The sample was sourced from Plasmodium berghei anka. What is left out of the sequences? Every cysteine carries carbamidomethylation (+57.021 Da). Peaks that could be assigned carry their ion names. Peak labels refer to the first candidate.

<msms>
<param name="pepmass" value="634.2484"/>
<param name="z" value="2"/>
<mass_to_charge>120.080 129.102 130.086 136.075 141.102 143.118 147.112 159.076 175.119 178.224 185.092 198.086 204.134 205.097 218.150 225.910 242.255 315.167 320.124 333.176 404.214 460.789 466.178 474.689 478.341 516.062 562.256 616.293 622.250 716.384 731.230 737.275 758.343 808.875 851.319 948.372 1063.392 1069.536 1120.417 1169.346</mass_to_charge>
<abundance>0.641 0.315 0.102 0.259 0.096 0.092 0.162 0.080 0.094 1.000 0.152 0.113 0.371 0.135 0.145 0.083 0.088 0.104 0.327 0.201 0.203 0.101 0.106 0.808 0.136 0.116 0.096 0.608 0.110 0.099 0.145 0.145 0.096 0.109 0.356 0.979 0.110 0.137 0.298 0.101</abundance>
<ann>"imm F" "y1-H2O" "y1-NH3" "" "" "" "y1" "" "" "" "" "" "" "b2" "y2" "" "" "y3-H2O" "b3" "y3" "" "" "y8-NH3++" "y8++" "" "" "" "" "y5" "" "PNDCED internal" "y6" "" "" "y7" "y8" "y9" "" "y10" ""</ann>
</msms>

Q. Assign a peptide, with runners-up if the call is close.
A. FGDPNDCEDAK - 99%

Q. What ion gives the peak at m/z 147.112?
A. Ion y1 is the peak at m/z 147.112: the last residue (K), charge 1+.

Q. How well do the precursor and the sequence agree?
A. Calc. m/z 634.2484, error 0.0 ppm.